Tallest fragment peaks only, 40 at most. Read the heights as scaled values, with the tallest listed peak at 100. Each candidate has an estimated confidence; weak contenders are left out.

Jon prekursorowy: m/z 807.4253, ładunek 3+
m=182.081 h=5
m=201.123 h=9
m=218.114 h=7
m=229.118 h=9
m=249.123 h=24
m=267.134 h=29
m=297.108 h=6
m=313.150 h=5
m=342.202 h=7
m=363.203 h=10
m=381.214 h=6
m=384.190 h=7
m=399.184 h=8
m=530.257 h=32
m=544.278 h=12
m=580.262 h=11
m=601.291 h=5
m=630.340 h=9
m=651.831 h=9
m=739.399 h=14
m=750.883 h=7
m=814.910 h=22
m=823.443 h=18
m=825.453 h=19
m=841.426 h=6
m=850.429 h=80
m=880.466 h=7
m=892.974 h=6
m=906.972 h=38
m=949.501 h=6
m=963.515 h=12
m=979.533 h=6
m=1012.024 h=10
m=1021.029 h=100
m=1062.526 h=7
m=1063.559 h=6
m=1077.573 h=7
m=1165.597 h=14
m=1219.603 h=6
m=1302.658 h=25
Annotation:
- y2 +FT, 267.134
- b8, 823.443
- b9 +G, 880.466
- b10 +V, 979.533
- b12 +GE, 1165.597
- b13 +H, 1302.658
- b13(2+), 651.831
- b15(2+) +PT, 750.883
- b16(2+) +Q, 814.910
- b17(2+) +A, 850.429
- b18(2+) +L, 906.972
- b19(2+) +L, 963.515
- b20(2+) +D, 1021.029
- b21(2+) +I, 1077.573
- y2-H2O, 249.123
- b17-H2O(2+), 841.426
- b20-H2O(2+), 1012.024
- internal-LD-CO, 201.123
- internal-LD, 229.118
- internal-LLD, 342.202
Rank 1: RPVINAGDGVGEHPTQALLDIFT [secure]
Calculated monoisotopic mass: 2419.2496 Da
Mass error: +1.9 ppm
Explained intensity: 70%
Bonds covered: 12 of 22
From protein: Multifunctional protein CAD (CAD, P27708)
Organism: Homo sapiens
Termini: one end was not made by the enzyme
Stretches of unproven order: R1-D8, G11-E12, P14-T15, F22-T23

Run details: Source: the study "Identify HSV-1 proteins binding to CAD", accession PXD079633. The analysed material came from Homo sapiens. Sample conditions: strain: HEK293T; material: cell lysate; genotype: overexpression of Flag-tagged CAD; treatment: HSV-1 infection. Digested with trypsin. Spectra from Q Exactive, fragmentation method HCD.